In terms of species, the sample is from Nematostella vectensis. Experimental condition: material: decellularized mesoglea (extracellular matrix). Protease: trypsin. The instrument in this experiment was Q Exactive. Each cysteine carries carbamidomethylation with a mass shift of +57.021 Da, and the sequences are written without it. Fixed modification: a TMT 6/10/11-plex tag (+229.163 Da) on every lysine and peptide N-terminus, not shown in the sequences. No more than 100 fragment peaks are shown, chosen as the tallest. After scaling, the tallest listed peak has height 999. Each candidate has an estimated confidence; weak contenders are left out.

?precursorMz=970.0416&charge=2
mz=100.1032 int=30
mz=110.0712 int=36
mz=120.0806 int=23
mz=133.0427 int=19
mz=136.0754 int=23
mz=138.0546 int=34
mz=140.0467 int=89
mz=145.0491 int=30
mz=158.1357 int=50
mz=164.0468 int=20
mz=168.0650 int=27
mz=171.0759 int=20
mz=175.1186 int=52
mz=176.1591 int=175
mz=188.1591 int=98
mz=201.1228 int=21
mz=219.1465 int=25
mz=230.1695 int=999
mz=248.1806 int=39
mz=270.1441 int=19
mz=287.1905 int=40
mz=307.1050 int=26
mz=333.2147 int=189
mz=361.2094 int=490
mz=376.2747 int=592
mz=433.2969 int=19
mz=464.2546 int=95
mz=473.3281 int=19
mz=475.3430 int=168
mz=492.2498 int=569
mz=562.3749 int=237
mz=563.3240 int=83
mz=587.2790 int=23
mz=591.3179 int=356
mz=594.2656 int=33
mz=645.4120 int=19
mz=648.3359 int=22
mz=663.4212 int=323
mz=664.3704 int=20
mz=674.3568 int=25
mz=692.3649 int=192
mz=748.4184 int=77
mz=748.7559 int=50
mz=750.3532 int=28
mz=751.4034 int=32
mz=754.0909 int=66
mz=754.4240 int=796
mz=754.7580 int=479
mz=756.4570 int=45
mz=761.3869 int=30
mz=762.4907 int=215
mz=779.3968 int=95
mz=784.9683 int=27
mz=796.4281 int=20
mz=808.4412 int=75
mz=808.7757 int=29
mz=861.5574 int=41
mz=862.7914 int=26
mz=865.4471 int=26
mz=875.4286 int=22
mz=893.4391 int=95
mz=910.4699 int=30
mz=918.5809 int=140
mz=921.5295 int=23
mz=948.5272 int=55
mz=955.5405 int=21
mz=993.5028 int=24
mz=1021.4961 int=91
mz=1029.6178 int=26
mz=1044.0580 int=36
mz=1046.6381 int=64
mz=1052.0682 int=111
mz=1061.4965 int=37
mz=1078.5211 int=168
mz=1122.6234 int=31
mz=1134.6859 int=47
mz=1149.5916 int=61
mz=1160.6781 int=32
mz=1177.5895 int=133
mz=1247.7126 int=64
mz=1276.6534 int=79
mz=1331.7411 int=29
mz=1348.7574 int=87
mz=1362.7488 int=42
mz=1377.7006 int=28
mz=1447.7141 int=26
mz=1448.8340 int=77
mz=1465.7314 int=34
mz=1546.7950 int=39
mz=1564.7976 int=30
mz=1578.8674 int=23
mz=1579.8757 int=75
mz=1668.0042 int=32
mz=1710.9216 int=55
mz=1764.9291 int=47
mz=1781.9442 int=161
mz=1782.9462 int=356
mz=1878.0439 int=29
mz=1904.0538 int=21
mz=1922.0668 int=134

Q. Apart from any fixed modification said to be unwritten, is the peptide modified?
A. None to report.

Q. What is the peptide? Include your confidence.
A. MMVTSNQGVVTSVK
Assignment confidence: near certain, 99%
Could also be: -

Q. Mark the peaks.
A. 201.12 int VT | 230.17 cleaved tag | 333.21 a1 | 361.21 b1 | 376.27 y1 | 464.25 a2 | 475.34 y2 | 492.25 b2 | 562.37 y3 | 563.32 a3 | 591.32 b3 | 645.41 y4-H2O | 663.42 y4 | 664.37 a4 | 674.36 b4-H2O | 692.36 b4 | 751.40 a5 | 761.39 b5-H2O | 762.49 y5 | 779.40 b5 | 861.56 y6 | 865.45 a6 | 875.43 b6-H2O | 893.44 b6 | 918.58 y7 | 993.50 a7 | 1021.50 b7 | 1029.62 y8-NH3 | 1046.64 y8 | 1061.50 b8-NH3 | 1078.52 b8 | 1149.59 a9 | 1160.68 y9 | 1177.59 b9 | 1247.71 y10 | 1276.65 b10 | 1331.74 y11-NH3 | 1348.76 y11 | 1377.70 b11 | 1447.71 b12-NH3 | 1578.87 y13

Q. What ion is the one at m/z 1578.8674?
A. That peak, m/z 1578.8674, is y13: the last 13 residues (MVTSNQGVVTSVK), charge 1+.

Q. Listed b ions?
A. b1, b2, b3, b4, b5, b6, b7, b8, b9, b10 and b11.

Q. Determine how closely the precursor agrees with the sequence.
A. Theory gives m/z 970.0415; the error is then +0.1 ppm.